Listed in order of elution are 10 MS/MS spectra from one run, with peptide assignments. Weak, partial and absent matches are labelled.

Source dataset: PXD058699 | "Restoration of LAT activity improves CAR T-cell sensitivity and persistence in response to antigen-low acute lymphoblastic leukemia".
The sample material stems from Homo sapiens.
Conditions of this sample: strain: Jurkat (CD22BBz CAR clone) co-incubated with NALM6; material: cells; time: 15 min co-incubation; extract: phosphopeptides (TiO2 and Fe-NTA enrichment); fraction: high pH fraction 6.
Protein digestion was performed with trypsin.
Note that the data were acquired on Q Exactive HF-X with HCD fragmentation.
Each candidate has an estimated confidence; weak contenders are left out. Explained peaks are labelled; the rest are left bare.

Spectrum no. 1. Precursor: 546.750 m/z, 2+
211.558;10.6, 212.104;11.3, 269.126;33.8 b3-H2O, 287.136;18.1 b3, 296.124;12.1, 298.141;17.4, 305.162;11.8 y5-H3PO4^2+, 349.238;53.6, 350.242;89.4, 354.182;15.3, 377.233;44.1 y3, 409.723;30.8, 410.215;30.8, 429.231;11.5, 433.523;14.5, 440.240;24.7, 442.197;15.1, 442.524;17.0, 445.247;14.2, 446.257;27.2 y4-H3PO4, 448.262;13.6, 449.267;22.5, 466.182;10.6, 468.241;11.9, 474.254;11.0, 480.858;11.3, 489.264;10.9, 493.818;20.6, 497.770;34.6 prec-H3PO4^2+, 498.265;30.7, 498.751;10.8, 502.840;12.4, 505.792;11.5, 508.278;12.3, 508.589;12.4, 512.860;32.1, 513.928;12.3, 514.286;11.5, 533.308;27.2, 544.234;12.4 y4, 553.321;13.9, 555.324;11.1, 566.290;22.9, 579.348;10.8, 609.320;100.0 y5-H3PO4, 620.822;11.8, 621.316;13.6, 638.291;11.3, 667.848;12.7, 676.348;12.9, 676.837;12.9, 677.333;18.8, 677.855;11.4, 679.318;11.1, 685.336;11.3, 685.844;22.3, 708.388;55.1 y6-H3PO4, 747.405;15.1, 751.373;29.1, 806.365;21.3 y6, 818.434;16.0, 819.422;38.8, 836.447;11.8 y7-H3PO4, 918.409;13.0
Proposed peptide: GTQVYS[Phospho]PEK[Label:2H(4)] (confident)
Modifications: phosphorylation on S6 and a SILAC label on K9
Taxon: Homo sapiens
Observed mass: 1091.485 Da

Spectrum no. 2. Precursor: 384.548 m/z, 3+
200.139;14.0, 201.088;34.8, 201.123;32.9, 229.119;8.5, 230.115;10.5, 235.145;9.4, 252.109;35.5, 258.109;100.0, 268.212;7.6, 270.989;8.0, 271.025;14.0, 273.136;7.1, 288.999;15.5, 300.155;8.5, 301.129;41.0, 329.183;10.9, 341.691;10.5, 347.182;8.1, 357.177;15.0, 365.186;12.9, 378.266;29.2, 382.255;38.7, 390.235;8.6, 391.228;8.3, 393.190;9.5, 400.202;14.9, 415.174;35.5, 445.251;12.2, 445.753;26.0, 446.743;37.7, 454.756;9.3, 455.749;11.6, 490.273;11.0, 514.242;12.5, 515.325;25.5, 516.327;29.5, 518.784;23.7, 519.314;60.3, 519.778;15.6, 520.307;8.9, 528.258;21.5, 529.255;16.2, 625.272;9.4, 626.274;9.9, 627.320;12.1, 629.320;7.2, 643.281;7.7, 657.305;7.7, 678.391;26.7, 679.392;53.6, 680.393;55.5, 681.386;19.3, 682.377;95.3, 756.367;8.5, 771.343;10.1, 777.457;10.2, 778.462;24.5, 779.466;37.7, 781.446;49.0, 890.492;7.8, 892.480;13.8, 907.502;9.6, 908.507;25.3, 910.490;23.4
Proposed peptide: no reliable match
Observed mass: 1150.622 Da

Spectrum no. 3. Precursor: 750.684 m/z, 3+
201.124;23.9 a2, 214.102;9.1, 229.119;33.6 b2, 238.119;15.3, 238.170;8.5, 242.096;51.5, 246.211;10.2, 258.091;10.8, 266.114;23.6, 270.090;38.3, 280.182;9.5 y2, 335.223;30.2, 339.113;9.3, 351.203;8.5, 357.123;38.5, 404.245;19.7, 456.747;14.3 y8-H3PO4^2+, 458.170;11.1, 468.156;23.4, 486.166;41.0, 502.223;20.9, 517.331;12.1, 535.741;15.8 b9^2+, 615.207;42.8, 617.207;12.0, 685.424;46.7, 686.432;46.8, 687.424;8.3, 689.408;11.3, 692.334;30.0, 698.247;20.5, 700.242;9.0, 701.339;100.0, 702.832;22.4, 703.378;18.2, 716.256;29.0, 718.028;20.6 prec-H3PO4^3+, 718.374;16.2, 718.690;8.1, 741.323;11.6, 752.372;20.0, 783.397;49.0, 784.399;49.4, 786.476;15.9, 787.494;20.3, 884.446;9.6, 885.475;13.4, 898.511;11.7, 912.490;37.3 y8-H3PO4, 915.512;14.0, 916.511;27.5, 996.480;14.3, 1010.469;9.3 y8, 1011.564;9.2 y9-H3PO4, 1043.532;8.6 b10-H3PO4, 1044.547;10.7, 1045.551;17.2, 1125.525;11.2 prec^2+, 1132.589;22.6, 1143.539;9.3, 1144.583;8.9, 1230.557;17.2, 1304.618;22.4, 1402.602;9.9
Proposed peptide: VELK[Label:2H(4)]S[Phospho]EANDAVNSS[Phospho]TK[Label:2H(4)]EEK[Label:2H(4)] (unlikely); else VELK[Label:2H(4)]S[Phospho]EANDAVNS[Phospho]STK[Label:2H(4)]EEK[Label:2H(4)] (unlikely); else VELK[Label:2H(4)]S[Phospho]EANDAVNSST[Phospho]K[Label:2H(4)]EEK[Label:2H(4)] (unlikely)
Observed mass: 2249.030 Da

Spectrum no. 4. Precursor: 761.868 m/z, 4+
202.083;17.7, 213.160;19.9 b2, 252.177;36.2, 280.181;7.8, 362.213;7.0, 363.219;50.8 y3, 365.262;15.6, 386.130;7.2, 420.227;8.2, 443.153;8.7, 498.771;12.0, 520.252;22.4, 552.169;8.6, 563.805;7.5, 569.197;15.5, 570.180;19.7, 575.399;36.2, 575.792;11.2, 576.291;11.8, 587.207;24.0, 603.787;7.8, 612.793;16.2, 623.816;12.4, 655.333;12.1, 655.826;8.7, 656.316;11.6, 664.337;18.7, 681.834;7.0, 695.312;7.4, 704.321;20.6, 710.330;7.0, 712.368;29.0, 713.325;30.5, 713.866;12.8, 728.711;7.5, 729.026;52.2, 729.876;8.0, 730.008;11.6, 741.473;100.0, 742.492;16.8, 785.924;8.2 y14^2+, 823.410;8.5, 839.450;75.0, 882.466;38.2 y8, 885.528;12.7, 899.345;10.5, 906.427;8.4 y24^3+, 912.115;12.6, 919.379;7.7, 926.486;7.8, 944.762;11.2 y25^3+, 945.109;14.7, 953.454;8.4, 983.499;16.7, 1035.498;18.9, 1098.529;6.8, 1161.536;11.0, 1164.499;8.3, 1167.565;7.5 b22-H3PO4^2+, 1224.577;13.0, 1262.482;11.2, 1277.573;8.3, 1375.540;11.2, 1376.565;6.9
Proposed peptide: LVDTDVAR[Label:13C(6)]NSS[Phospho]DDIPNNHIPGDHIPDK[Label:2H(4)] (unlikely); else LVDTDVAR[Label:13C(6)]NS[Phospho]SDDIPNNHIPGDHIPDK[Label:2H(4)] (unlikely); else LVDT[Phospho]DVAR[Label:13C(6)]NSSDDIPNNHIPGDHIPDK[Label:2H(4)] (unlikely)
Observed mass: 3043.443 Da

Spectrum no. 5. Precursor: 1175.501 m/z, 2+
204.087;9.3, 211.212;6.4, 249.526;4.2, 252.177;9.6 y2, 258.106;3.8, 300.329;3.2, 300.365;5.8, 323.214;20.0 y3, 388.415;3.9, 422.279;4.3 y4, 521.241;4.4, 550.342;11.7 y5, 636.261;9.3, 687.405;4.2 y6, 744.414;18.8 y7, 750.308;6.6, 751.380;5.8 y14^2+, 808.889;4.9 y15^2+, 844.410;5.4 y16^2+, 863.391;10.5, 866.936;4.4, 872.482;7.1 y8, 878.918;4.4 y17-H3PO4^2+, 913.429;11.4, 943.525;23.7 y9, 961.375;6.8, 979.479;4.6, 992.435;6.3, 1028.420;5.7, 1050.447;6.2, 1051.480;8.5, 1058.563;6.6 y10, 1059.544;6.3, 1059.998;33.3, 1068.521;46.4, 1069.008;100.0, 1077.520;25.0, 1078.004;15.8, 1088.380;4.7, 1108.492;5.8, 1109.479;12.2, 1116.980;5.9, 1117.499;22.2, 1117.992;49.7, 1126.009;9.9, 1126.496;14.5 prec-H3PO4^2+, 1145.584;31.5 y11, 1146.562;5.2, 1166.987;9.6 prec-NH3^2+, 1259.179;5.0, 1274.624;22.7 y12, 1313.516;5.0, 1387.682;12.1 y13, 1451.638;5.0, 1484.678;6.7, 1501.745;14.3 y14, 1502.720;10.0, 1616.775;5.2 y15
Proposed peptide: QSLS[Phospho]S[Phospho]ADNLESDAQGHQVAAR[Label:13C(6)] (possible); else QS[Phospho]LSS[Phospho]ADNLESDAQGHQVAAR[Label:13C(6)] (possible); else QS[Phospho]LS[Phospho]SADNLESDAQGHQVAAR[Label:13C(6)] (unlikely)
Taxon: Homo sapiens
Observed mass: 2348.987 Da

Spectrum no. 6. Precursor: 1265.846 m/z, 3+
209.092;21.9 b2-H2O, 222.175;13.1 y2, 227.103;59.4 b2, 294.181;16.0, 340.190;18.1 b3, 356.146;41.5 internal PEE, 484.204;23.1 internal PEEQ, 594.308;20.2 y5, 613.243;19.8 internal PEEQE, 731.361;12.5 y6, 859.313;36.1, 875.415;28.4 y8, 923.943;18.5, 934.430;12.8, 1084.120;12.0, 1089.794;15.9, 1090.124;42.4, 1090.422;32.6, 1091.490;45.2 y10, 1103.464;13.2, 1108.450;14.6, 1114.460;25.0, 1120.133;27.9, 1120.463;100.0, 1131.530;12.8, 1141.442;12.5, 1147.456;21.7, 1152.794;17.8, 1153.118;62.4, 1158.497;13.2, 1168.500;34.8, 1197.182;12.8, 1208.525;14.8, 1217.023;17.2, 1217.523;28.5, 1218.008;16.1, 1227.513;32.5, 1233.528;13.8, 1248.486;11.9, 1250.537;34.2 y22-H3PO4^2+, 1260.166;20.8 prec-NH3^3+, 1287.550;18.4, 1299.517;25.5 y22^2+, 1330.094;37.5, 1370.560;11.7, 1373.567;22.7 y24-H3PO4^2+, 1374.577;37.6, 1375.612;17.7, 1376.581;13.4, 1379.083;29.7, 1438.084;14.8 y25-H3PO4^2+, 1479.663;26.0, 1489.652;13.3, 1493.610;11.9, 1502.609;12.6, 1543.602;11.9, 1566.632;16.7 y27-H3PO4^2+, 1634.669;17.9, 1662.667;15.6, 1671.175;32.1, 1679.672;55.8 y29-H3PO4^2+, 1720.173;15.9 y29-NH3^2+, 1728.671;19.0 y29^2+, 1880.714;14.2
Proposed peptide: EPIPEEQEMDFR[Label:13C(6)]PVDEGEEC[Carbamidomethyl]S[Phospho]DSEGSHNEEAK[Label:2H(4)] (probable)
Modifications: a heavy SILAC label on R12, carbamidomethylation on C20, phosphorylation on S21 and a SILAC label on K32
Taxon: Homo sapiens
Observed mass: 3794.516 Da

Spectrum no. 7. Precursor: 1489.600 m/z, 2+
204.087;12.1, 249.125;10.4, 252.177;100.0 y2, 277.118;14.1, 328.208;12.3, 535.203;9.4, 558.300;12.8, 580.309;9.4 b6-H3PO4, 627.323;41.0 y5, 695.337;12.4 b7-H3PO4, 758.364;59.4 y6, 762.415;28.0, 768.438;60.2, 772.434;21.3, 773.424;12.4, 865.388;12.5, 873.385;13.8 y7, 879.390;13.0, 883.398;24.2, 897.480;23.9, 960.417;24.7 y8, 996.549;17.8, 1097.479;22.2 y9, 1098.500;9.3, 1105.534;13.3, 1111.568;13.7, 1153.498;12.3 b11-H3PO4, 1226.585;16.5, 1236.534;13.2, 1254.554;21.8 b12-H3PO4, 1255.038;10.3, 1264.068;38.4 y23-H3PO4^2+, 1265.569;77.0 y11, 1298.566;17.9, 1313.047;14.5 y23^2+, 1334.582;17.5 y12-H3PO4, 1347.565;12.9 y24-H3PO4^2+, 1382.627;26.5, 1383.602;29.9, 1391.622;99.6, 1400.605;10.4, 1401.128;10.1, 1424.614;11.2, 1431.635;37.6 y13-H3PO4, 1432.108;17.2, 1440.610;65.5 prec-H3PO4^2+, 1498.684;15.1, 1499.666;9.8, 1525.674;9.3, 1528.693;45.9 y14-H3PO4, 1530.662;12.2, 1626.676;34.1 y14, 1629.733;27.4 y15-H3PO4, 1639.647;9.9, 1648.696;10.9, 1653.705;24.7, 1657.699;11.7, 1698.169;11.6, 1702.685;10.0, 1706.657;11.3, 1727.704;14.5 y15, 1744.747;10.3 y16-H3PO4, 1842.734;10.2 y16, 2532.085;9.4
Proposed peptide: SVS[Phospho]PVQDLDDDTPPS[Phospho]PAHSDMPYDAR[Label:13C(6)] (likely); else S[Phospho]VSPVQDLDDDTPPS[Phospho]PAHSDMPYDAR[Label:13C(6)] (unlikely)
Taxon: Homo sapiens
Observed mass: 2977.185 Da

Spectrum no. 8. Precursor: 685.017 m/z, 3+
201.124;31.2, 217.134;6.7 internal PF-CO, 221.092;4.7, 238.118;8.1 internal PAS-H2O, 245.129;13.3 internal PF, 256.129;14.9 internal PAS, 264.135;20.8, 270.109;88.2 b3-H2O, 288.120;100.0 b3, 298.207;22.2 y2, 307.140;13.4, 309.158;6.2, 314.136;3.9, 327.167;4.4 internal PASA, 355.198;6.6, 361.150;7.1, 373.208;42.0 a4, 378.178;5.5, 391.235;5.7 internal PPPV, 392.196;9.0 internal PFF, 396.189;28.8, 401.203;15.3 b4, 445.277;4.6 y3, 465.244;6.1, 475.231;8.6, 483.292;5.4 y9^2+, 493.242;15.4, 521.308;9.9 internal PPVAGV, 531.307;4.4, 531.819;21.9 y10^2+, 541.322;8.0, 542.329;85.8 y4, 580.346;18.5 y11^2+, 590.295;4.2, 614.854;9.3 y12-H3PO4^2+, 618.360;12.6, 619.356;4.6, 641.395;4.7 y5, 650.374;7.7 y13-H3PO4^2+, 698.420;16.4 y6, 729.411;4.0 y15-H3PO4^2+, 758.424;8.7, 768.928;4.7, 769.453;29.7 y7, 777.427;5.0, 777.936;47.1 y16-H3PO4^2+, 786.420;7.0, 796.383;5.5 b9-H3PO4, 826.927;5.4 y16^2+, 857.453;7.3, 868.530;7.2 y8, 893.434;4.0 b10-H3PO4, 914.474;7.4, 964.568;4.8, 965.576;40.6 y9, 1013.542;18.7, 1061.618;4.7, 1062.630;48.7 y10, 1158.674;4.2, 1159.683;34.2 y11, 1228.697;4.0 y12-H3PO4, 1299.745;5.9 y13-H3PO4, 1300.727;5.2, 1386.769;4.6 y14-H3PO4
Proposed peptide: ATDIPASAS[Phospho]PPPVAGVPFFK[Label:2H(4)] (confident)
Modifications: phosphorylation on S9 and a SILAC label on K20
Taxon: Homo sapiens
Observed mass: 2052.029 Da

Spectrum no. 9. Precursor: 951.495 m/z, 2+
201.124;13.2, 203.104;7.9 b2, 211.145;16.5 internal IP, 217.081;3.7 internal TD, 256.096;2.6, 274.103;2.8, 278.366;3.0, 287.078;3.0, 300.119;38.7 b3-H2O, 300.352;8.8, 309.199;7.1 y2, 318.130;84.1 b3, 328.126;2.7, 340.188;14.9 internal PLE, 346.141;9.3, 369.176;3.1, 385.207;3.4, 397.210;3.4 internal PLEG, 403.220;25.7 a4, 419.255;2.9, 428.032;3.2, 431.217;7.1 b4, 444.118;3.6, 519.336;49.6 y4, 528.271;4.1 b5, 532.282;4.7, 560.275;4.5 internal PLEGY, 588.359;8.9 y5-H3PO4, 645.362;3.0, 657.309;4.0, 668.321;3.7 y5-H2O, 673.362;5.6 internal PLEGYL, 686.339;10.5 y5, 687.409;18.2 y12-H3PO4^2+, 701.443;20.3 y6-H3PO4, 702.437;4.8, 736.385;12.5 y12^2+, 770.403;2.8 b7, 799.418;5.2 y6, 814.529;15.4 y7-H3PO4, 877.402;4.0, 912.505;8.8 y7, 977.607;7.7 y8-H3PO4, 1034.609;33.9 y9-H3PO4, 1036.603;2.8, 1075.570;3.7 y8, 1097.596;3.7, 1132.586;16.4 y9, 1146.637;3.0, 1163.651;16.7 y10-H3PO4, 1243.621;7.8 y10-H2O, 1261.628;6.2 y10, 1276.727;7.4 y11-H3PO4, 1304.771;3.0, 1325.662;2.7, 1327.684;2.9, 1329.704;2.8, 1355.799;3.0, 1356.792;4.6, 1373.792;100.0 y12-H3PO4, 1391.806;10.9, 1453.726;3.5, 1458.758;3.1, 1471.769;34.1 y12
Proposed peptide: TTDIPLEGYLLS[Phospho]PIQR[Label:13C(6)] (confident)
Modifications: phosphorylation on S12 and a heavy SILAC label on R16
Taxon: Homo sapiens
Observed mass: 1900.975 Da

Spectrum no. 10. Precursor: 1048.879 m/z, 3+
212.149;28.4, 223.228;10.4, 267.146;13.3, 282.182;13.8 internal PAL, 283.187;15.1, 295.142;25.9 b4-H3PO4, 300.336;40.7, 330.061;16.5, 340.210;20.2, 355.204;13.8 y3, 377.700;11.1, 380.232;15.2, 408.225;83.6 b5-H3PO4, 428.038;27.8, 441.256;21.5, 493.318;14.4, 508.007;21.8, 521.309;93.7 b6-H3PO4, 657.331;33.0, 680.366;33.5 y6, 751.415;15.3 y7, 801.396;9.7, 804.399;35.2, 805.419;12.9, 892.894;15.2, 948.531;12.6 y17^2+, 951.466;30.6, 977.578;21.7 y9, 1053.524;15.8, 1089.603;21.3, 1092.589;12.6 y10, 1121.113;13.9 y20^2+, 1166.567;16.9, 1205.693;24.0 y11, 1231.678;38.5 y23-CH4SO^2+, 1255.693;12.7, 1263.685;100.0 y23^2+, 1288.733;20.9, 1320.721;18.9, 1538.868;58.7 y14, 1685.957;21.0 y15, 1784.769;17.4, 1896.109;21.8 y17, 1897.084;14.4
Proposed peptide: GS[Phospho]PALLPSTPTM[Oxidation]PLFPHVLDLLAPLDSSR[Label:13C(6)] (probable)
Modifications: phosphorylation on S2, oxidation on M12 and a heavy SILAC label on R29
Taxon: Homo sapiens
Observed mass: 3143.615 Da